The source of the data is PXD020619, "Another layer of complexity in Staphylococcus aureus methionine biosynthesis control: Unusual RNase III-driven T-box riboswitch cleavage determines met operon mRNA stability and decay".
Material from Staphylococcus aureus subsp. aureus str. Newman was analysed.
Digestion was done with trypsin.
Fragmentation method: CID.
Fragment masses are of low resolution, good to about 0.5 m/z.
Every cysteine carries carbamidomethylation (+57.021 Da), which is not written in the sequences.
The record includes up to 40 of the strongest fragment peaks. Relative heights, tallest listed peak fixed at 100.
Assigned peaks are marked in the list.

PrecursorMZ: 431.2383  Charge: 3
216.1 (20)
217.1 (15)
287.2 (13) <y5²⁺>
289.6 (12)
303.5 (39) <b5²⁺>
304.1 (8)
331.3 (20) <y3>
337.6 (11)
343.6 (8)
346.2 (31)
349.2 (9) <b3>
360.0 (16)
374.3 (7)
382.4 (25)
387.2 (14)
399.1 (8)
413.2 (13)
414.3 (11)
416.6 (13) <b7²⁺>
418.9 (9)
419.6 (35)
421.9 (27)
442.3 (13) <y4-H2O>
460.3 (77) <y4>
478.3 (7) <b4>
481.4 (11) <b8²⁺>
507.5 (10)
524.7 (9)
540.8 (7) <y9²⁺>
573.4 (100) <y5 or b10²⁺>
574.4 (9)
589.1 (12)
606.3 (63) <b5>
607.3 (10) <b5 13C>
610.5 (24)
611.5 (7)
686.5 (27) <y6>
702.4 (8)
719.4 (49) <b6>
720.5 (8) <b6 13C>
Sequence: [Delta:H(2)C(2)]-ANHEQIIEAIK
Confidence in the match: fair, 65%
Other candidates: nothing close